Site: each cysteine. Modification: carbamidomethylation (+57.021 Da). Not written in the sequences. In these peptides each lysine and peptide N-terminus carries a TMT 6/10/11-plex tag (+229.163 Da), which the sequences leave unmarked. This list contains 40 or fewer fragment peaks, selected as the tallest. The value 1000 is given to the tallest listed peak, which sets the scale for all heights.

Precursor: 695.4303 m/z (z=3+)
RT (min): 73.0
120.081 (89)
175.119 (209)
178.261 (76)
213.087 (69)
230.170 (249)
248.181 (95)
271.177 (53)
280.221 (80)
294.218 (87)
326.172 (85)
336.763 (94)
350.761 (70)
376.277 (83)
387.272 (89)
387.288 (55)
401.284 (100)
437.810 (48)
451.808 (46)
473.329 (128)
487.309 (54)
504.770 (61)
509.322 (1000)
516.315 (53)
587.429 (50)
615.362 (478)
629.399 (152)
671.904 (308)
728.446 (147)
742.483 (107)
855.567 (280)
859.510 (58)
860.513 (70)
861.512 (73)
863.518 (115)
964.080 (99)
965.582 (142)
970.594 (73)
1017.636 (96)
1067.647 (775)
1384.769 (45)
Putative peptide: KLTTDPDLILEVLR
Confidence: very high, 99%
Mods: only the fixed ones; Calculated mass: 2083.2658 Da; Error: +1.6 ppm; Share of listed intensity explained: 76%; Backbone bonds with an ion: 12 of 13; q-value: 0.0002; Order not shown by the fragments: V12-L13
Annotated peaks: 175.119 = y1+ | 213.087 = internal-DP | 230.170 = whole tag | 271.177 = y2-NH3+ | 294.218 = b1++ | 326.172 = internal-PDL | 350.761 = b2++ | 387.272 = y3+ | 401.284 = b3++ | 451.808 = b4++ | 509.322 = b5++ | 516.315 = y4+ | 587.429 = b1+ | 615.362 = b7++ | 629.399 = y5+ | 671.904 = b8++ | 728.446 = b9++ | 742.483 = y6+ | 855.567 = y7+ | 970.594 = y8+ | 1017.636 = b5+ | 1067.647 = y9+ | 1384.769 = y12+

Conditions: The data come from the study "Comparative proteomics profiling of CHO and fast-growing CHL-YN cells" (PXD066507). Taxonomy: Cricetulus griseus. Sample details: tmt channels: CHO-K1-IgG cells, CHL-YN-IgG cells, lung tissue (triplicates); fraction: 12. Digestion was done with trypsin. Instrument: Orbitrap Fusion Lumos, HCD.